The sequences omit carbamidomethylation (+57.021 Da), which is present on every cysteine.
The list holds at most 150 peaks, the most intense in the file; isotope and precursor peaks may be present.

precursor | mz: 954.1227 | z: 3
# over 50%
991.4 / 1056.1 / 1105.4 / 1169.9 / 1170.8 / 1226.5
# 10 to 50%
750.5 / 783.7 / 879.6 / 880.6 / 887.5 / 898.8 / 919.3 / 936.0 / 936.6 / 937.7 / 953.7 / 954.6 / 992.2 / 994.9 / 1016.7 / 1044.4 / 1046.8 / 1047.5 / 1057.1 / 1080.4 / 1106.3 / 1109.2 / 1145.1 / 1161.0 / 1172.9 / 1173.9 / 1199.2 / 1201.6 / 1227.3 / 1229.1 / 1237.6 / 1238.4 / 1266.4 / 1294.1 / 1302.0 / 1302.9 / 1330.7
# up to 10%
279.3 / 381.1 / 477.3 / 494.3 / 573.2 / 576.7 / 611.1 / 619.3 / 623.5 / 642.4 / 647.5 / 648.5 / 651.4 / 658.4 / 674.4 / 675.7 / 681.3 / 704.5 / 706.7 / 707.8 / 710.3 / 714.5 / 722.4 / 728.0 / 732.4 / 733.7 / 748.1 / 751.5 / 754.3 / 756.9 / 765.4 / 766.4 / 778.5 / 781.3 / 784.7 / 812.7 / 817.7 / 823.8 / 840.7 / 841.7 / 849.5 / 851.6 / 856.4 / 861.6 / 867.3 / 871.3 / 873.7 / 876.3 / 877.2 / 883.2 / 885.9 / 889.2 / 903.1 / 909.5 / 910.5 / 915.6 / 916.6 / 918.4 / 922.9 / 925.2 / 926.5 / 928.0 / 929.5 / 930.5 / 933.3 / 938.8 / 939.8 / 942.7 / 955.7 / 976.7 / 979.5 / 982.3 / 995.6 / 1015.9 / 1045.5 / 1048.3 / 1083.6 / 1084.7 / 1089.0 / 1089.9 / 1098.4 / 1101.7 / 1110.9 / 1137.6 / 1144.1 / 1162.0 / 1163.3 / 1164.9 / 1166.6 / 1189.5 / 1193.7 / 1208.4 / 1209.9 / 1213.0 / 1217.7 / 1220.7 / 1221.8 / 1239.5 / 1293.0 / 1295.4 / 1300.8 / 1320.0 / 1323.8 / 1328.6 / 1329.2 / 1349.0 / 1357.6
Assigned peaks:
- y(7), 778.5
- y(8), 849.5
- y(10), 1083.6
- y(11), 1220.7
- y(11)^2, 611.1
- y(14)^2, 783.7
- y(16)^2, 898.8
- y(18)^2, 991.4
- y(19)^2, 1056.1
- y(20)^2, 1105.4
- y(21)^2, 1169.9
- y(22)^2, 1226.5
- b(6), 651.4
- b(7), 750.5
- b(8), 879.6
- y(9) or b(9), 936.6
- b(7) iso1, 751.5
- y(10) iso1, 1084.7
- y(11) iso1, 1221.8
Best hit: GFGFIEVEGQ(+0.98)DDVFVHFSAIQGEGFK [probable, 85%]
PTMs: deamidation on Q10; Chemical formula: C133H186N30O41; Calculated mass: 2859.3392 Da; Mass error: +2.5 ppm; Matched intensity: 30%; Cleavages seen: 11 of 25; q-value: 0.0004; Neutral mass: 2859.346 Da; Residues the ladder does not order: G1-F4, G9-Q10, V13-V15, F17-S18, I20-K26

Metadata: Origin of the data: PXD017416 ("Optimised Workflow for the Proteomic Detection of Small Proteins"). The material is from Bacillus subtilis subsp. subtilis str. 168. Sample conditions: strain: 168 trp+; material: cells (intracellular proteins); extract: Lys-C digest; method: LTQ Orbitrap Elite, CID. The data were collected using CID fragmentation. MS2 resolution: low (0.5 m/z tolerance).